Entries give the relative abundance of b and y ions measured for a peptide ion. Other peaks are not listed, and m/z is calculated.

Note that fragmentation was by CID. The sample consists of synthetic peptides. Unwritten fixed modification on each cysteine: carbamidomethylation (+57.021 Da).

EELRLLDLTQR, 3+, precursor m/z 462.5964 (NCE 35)
175.119|1% "y1+"
202.616|3% "y3++"
259.092|8% "b2+"
303.178|14% "y2+"
316.672|14% "y5++"
373.214|3% "y6++"
377.727|3% "b6++"
404.225|42% "y3+"
429.756|1% "y7++"
491.782|3% "b8++"
507.806|7% "y8++"
517.309|20% "y4+"
564.348|8% "y9++"
632.336|100% "y5+"
745.420|3% "y6+"

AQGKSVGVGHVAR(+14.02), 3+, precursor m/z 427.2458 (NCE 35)
189.135|3% "y1+"
200.103|9% "b2+"
248.653|12% "y4++"
257.124|2% "b3+"
260.172|10% "y2+"
277.164|15% "y5++"
314.674|1% "b7++"
326.698|4% "y6++"
355.209|7% "y7++"
359.240|20% "y3+"
364.208|2% "b8++"
392.719|1% "b9++"
404.743|4% "y8++"
448.259|18% "y9++"
461.249|11% "b10++"
496.299|9% "y4+"
510.783|5% "b11++"
512.307|7% "y10++"
540.817|100% "y11++"
546.301|3% "b12++"
553.320|16% "y5+"
571.320|1% "b6+"
604.847|2% "y12++"
628.341|5% "b7+"
652.389|1% "y6+"
709.410|4% "y7+"
727.410|4% "b8+"
784.431|4% "b9+"
808.479|1% "y8+"
895.511|2% "y9+"

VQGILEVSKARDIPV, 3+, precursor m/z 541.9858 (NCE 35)
215.139|22% "y2+"
228.134|11% "b2+"
285.156|1% "b3+"
300.179|2% "y5++"
328.223|9% "y3+"
398.240|1% "b4+"
492.795|5% "y9++"
513.303|2% "b10++"
557.317|1% "y10++"
613.859|7% "y11++"
640.366|2% "b6+"
648.867|3% "b12++"
670.388|7% "y6+"
698.912|100% "y13++"
705.409|11% "b13++"
753.936|16% "b14++"
762.941|18% "y14++"

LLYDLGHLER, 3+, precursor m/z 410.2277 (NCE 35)
227.175|14% "b2+"
362.709|7% "y6++"
420.222|2% "y7++"
501.754|100% "y8++"
505.266|1% "b4+"
558.296|15% "y9++"

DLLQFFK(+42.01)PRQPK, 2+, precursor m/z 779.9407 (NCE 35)
229.118|3% "b2+"
244.166|4% "y2+"
342.202|6% "b3+"
372.224|2% "y3+"
398.245|1% "y6++"
470.261|4% "b4+"
471.780|2% "y7++"
528.325|3% "y4+"
545.314|7% "y8++"
594.332|2% "b9++"
609.343|16% "y9++"
617.329|8% "b5+"
625.378|100% "y5+"
658.362|2% "b10++"
665.885|27% "y10++"
706.888|2% "b11++"
722.427|38% "y11++"
764.398|7% "b6+"
795.484|30% "y6+"
934.503|16% "b7+"
942.552|46% "y7+"
1031.556|1% "b8+"
1089.620|43% "y8+"
1187.657|6% "b9+"
1217.679|14% "y9+"
1315.716|22% "b10+"
1330.763|1% "y10+"
1412.769|3% "b11+"

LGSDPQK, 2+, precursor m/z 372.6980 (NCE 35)
147.113|10% "y1+"
171.113|52% "b2+"
244.129|4% "y4++"
258.145|14% "b3+"
275.171|4% "y2+"
287.645|2% "y5++"
470.225|1% "b5+"
487.251|11% "y4+"
574.283|100% "y5+"
598.283|12% "b6+"
631.305|100% "y6+"